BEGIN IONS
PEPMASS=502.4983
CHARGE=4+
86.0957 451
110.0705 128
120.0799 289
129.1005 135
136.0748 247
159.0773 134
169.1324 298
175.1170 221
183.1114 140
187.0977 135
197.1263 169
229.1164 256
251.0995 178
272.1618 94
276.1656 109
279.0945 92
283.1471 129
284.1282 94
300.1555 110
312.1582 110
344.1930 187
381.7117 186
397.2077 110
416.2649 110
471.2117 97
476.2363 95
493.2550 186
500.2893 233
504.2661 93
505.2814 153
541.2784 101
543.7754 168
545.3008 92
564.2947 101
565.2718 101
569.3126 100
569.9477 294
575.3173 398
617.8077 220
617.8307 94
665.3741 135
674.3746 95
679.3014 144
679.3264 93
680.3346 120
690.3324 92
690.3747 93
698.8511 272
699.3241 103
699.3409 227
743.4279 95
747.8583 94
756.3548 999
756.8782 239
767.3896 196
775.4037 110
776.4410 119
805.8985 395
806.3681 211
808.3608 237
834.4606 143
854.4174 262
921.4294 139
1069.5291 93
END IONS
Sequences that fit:
1. LDAPVDYFYRPETQHR [near certain]
Mods: none
Mass error: -0.3 ppm
Cleavages seen: 9 of 15
Species: Homo sapiens
Neutral mass: 2005.964 Da
Matched peaks: 86.10 = immonium L/I, 110.07 = immonium H, 120.08 = immonium F, 136.07 = immonium Y, 169.13 = internal PV-CO, 175.12 = y1, 197.13 = internal PV, 229.12 = b2, 272.16 = a3, 300.16 = b3, 312.16 = internal PVD, 397.21 = b4, 541.28 = y4, 543.78 = y8 2+, 564.29 = internal FYRP, 569.95 = y13 3+, 690.33 = y10-NH3 2+, 698.85 = y10 2+, 756.35 = y11 2+, 767.39 = y6, 805.90 = y12 2+, 854.42 = y13 2+, 921.43 = b8, 1069.53 = y8-NH3

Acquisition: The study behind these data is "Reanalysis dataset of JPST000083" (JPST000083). The sample comes from Homo sapiens. Sample details: strain: 414C2 induced pluripotent stem cell line; material: cells. The sample was digested using trypsin. Acquisition was done on TripleTOF 5600.